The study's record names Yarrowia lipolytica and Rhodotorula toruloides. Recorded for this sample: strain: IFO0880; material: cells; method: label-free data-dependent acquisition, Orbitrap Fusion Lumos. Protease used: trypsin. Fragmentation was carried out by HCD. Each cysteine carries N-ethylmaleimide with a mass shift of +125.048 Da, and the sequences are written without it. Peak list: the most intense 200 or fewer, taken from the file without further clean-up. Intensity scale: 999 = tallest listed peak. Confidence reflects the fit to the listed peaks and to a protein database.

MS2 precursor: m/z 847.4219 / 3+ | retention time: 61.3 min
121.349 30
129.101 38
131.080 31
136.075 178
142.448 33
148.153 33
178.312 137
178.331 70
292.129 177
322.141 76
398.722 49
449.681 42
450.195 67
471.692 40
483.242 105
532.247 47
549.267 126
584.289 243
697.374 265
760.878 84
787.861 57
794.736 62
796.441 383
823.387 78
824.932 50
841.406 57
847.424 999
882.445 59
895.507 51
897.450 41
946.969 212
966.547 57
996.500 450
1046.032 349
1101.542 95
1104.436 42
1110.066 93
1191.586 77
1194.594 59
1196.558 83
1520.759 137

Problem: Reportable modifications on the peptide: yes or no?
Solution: No.

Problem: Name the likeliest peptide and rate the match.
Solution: SAYQVVEDKPTGACAVVITGHNR
Confidence: 99%

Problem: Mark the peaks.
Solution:
m/z 483.24: y4
m/z 584.29: y5 +T
m/z 697.37: y6 +I
m/z 796.44: y7 +V
m/z 398.72: y7 2+
m/z 895.51: y8 +V
m/z 966.55: y9 +A
m/z 1194.59: y10 +C
m/z 1520.76: y14
m/z 760.88: y14 2+
m/z 824.93: y15 2+ +K
m/z 882.45: y16 2+ +D
m/z 946.97: y17 2+ +E
m/z 996.50: y18 2+ +V
m/z 1046.03: y19 2+ +V
m/z 1110.07: y20 2+ +Q
m/z 1191.59: y21 2+ +Y
m/z 794.74: y21 3+
m/z 322.14: b3 +SAY
m/z 450.20: b4 +Q
m/z 549.27: b5 +V
m/z 787.86: b14 2+
m/z 823.39: b15 2+ +A
m/z 1101.54: y20-NH3 2+
m/z 131.08: a2
m/z 847.42: prec 3+
m/z 292.13: internal-YQ
m/z 136.08: immonium Y